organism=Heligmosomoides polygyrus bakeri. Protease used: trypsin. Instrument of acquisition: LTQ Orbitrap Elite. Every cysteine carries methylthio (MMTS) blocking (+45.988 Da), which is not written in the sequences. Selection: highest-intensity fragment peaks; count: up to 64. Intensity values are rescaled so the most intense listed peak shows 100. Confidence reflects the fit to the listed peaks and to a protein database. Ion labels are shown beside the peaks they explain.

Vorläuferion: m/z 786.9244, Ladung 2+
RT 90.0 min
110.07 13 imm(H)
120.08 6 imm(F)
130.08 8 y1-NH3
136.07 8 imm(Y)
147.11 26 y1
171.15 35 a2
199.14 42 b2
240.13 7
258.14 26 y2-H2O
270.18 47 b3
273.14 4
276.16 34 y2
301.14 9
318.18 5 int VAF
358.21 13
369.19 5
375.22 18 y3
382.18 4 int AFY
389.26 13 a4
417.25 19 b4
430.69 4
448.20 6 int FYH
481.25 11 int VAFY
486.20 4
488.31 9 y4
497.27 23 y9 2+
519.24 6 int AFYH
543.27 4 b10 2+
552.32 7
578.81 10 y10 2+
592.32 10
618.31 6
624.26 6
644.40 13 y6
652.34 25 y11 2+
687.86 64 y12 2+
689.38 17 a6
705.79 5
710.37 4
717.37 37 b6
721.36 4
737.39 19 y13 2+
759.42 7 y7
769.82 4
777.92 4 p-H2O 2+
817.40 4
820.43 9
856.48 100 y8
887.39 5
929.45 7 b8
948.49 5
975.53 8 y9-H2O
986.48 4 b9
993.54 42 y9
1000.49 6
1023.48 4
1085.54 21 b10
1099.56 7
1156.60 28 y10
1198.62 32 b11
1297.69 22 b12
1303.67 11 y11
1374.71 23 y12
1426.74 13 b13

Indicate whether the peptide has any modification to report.
No modification to report.

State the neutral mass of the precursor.
Evaluating 2 × (m/z − 1.00728) gives 1571.834 Da.

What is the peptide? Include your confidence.
VVAFYHPDGVLVEK
Estimated confidence: firm

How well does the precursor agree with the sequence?
Referenced to the computed m/z of 786.9247, the error is -0.3 ppm.